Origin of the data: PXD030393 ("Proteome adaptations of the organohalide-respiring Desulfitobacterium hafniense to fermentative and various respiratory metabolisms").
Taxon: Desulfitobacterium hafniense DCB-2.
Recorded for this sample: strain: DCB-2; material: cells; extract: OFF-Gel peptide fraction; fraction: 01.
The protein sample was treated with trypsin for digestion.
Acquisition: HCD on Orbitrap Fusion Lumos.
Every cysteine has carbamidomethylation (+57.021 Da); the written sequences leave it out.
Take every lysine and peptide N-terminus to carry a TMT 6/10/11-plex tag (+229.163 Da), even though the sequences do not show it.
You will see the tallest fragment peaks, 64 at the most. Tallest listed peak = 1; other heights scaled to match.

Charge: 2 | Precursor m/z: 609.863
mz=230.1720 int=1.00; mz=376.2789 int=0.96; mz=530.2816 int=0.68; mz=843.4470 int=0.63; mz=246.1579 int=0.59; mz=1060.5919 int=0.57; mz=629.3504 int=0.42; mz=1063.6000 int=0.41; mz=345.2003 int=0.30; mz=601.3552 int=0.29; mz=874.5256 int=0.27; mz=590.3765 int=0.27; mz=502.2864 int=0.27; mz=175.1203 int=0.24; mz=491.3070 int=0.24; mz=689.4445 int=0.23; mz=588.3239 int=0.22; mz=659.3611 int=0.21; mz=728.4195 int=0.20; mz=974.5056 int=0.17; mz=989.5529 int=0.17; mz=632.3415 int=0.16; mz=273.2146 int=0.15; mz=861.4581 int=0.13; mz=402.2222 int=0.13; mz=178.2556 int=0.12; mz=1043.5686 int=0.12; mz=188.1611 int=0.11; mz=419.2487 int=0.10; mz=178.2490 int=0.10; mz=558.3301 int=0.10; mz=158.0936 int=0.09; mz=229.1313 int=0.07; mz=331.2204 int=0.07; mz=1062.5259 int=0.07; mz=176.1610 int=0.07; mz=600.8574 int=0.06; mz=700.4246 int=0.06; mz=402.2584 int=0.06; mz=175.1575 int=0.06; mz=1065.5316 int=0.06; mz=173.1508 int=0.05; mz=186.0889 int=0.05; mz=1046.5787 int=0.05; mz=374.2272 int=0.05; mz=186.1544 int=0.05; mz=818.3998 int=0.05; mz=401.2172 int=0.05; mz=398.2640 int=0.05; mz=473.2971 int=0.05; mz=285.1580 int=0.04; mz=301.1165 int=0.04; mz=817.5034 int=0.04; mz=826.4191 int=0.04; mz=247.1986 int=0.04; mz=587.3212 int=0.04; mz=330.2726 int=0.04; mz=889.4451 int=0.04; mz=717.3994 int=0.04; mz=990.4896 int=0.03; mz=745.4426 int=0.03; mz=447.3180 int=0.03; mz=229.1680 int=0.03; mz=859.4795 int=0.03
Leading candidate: N(deam)GQVVDK - 99%
Mods: deamidation on N1
Bonds covered: 6 of 6
Organism: Desulfitobacterium hafniense
Observed mass: 1217.711 Da
Residues the ladder does not order: none
Annotation: 158.0936 (internal GQ-CO), 186.0889 (internal GQ), 230.1720 (tag ion), 285.1580 (internal GQV), 345.2003 (b1), 374.2272 (a2), 376.2789 (y1), 402.2222 (b2), 473.2971 (y2-H2O), 491.3070 (y2), 502.2864 (a3), 530.2816 (b3), 590.3765 (y3), 600.8574 (precursor-H2O^2), 601.3552 (precursor-NH3^2), 629.3504 (b4), 689.4445 (y4), 700.4246 (a5), 728.4195 (b5), 817.5034 (y5), 826.4191 (b6-NH3), 843.4470 (b6), 874.5256 (y6)